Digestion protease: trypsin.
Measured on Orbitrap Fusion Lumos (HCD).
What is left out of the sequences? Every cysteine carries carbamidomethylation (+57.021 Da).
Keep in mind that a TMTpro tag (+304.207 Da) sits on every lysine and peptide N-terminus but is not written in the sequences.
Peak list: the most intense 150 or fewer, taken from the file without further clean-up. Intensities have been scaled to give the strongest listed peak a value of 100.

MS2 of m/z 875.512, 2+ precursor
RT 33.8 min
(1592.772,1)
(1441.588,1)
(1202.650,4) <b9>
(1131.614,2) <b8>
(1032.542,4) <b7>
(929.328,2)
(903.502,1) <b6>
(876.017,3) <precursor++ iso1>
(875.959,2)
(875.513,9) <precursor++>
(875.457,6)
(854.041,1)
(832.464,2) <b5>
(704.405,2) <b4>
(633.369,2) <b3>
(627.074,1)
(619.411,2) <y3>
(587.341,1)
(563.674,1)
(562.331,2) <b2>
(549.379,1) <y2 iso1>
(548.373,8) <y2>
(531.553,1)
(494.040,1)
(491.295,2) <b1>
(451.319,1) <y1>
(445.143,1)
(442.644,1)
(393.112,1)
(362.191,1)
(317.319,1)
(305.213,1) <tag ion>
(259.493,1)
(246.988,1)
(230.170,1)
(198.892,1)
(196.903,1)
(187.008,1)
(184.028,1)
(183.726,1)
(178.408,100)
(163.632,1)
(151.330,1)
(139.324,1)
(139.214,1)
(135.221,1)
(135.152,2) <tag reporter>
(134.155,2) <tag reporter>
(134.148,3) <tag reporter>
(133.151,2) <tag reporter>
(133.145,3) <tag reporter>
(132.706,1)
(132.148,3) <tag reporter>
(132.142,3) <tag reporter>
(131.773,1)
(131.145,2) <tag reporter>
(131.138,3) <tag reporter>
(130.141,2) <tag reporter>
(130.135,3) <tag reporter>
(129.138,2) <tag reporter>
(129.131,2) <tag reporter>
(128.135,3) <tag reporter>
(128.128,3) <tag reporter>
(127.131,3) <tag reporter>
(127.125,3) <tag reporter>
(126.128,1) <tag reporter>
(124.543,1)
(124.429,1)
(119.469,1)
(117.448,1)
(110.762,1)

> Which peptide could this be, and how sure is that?
WAAAQAEVAPK (99%)